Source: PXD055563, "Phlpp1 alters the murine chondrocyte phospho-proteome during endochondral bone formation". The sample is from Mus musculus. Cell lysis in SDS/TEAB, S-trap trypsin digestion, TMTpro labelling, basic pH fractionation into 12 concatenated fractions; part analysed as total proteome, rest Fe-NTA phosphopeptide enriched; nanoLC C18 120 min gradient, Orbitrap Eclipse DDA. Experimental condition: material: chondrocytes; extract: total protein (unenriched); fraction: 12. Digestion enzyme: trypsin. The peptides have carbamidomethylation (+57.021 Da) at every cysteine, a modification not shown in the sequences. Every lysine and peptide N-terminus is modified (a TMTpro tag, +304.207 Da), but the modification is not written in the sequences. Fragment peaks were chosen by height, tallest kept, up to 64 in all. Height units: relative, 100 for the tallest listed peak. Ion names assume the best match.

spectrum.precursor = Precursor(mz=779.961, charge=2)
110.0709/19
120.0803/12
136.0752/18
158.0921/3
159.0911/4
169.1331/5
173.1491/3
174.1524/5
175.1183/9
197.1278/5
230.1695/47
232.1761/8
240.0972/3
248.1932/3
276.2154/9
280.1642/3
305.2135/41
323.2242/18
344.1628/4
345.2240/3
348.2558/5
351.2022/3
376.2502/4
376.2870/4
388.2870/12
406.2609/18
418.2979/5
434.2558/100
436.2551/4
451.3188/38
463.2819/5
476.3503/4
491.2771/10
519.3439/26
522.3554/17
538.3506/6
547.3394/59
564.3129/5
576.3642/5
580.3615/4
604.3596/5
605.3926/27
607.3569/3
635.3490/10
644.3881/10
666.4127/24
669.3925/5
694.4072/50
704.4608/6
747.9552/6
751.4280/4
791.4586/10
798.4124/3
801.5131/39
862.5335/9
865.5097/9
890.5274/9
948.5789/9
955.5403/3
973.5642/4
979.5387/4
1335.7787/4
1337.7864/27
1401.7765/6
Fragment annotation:
ion	m/z
y1	451.3188
y2	522.3554
y3	669.3925
y5	865.5097
b1	434.2558
b2	547.3394
b3	694.4072
b4	791.4586
b5	890.5274
y3-CH4SO	605.3926
y4-CH4SO	704.4608
y4-NH3	751.4280
y5-CH4SO	801.5131
y6-CH4SO	948.5789
b6-CH4SO	973.5642
a1	406.2609
a2	519.3439
a3	666.4127
a5	862.5335
precursor-CH4SO++	747.9552
int(PV-CO)	169.1331
int(PV)	197.1278
int(PVM[Oxidation])	344.1628
immonium F	120.0803
tag ion	305.2135
ID: EIFPVM[Oxidation]AK
ID confidence: 99%
Alternatives: n/a
Formula: C60[13C]14H121N11[15N]4O18S
Explained intensity: 64%
Bonds covered: 7 of 7
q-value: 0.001
From protein: Mannose-1-phosphate guanylyltransferase catalytic subunit beta (Gmppb, Q8BTZ7)
Location: 196-203
Neutral mass: 1557.907 Da
Residues whose order the peaks leave open: none